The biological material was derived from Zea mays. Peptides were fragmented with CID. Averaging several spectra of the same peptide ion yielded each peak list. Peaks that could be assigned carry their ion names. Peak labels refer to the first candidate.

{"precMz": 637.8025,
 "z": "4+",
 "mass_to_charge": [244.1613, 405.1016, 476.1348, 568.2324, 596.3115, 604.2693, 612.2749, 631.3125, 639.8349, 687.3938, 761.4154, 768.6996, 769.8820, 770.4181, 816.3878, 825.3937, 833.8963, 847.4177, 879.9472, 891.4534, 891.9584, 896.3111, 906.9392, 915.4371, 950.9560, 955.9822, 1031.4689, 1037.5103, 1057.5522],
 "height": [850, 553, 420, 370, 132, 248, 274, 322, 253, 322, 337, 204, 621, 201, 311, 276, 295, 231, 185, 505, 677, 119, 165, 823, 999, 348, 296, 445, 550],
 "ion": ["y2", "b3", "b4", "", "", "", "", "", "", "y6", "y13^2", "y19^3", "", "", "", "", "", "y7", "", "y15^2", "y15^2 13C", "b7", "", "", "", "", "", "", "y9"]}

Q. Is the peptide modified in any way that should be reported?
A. Yes, modified as follows: carbamidomethylation on C3 and carbamidomethylation on C15.

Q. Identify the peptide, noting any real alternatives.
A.
#1 DEC(+57.02)AYQEMITHLPLC(+57.02)SIKDPK, probability 0.99

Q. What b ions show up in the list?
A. b3, b4 and b7.

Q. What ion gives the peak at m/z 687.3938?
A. It is y6 at m/z 687.3938: the last 6 residues (SIKDPK), charge 1+.

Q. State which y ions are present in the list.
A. y2, y6, y7, y9, y13, y15 and y19.